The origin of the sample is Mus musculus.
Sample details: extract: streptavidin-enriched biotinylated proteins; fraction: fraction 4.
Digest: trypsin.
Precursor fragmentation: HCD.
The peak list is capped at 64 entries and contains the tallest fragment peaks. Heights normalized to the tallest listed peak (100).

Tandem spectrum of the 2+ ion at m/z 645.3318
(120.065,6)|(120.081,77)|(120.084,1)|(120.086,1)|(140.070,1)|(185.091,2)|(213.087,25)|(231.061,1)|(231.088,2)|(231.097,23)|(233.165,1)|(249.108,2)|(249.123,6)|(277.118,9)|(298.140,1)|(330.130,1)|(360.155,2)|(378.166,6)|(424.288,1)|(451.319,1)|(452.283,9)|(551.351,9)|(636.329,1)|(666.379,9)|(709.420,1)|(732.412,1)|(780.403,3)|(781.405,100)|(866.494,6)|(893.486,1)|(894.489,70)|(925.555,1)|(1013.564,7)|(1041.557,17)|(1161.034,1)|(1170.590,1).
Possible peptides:
* (+304.21)-FVDDLFET: confident
Modified residues: a TMTpro tag on the N-terminus
Chemical formula: C54[13C]7H89N9[15N]2O19
Monoisotopic mass: 1288.6512 Da
Matched intensity: 89%
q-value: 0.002
Observed mass: 1288.649 Da
Cleavage: one end was not made by the enzyme
Stretches of unproven order: none
Ions assigned:
120.065 → y1
249.108 → y2
452.283 → b1
551.351 → b2
666.379 → b3
781.405 → b4
894.489 → b5
1041.557 → b6
1170.590 → b7
231.097 → y2-H2O
378.166 → y3-H2O
424.288 → a1
866.494 → a5
1013.564 → a6
636.329 → p-H2O^2
231.061 → internal DD
249.123 → internal FE-CO
277.118 → internal FE
330.130 → internal VDD
120.081 → immonium F